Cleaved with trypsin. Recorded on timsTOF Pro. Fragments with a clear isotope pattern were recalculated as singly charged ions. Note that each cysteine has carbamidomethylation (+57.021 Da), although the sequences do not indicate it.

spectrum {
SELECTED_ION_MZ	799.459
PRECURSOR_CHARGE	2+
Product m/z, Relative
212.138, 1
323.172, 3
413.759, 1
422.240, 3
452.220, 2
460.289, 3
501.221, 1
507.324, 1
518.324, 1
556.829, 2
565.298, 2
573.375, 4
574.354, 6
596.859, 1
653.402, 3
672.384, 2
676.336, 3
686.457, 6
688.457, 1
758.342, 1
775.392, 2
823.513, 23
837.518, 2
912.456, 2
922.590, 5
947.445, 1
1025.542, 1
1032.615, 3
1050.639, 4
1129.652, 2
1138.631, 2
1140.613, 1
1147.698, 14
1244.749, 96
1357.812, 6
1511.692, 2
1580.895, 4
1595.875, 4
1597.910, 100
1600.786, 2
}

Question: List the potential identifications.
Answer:
1. (pyro)-QELPPQVHLLTLAR (firm, 99%)

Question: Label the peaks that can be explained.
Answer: 460.289 y4+; 573.375 y5+; 686.457 y6+; 823.513 y7+; 922.590 y8+; 1050.639 y9+; 1147.698 y10+; 574.354 y10++; 1244.749 y11+; 1357.812 y12+; 676.336 b6+; 775.392 b7+; 912.456 b8+; 1025.542 b9+; 1138.631 b10+; 1032.615 y9-H2O+; 1597.910 precursor+; 323.172 int PPQ; 422.240 int PPQV; 672.384 int PPQVHL

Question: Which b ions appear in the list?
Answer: b6, b7, b8, b9 and b10.

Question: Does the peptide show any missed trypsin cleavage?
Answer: It has none.

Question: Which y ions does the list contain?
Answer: y4, y5, y6, y7, y8, y9, y10, y11 and y12.